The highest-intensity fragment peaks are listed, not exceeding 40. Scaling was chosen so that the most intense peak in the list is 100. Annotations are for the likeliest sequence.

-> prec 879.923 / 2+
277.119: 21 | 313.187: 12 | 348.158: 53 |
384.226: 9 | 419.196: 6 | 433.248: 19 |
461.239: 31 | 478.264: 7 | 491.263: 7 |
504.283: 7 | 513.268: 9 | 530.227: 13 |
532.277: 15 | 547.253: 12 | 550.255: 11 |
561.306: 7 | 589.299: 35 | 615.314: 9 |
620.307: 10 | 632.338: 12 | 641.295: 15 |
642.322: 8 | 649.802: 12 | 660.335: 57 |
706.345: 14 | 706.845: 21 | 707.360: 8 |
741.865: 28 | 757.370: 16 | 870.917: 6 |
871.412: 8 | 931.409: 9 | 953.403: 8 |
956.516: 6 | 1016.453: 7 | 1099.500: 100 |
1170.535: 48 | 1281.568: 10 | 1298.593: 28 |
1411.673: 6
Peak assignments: 491.263 (y4), 620.307 (y5 +E), 757.370 (y6 +H), 931.409 (y7 +C[Propionamide]), 1099.500 (y9 +PA), 550.255 (y9++), 1170.535 (y10 +A), 1298.593 (y11 +Q), 649.802 (y11++), 1411.673 (y12 +L), 706.345 (y12++), 741.865 (y13++ +A), 277.119 (b2 +FE), 348.158 (b3 +A), 461.239 (b4 +L), 589.299 (b5 +Q), 660.335 (b6 +A), 1281.568 (y11-NH3), 641.295 (y11-NH3++), 642.322 (b6-H2O), 433.248 (a4), 561.306 (a5), 632.338 (a6), 870.917 (prec-H2O++), 871.412 (prec-NH3++), 313.187 (int(ALQ)), 384.226 (int(ALQA)), 706.845 (y12++ isotope)
First choice: FEALQAPAC[Propionamide]HENMVK (near certain)
PTMs: propionamide on C9
Formula: C76H119N21O23S2
Theoretical neutral mass: 1757.8229 Da
Cleavages seen: 9 of 14
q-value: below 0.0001
Protein: AP-2 complex subunit alpha-1 (AP2A1, O95782)
Position in protein: 484-498
Termini: one end was not made by the enzyme

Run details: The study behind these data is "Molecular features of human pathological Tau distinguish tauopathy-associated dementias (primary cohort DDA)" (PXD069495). Taxonomy: Homo sapiens. Sample conditions: material: cerebral cortex; clinical group: chronic traumatic encephalopathy; extract: sarkosyl-insoluble fraction. Proteins were proteolysed with trypsin. These spectra were measured on timsTOF Pro.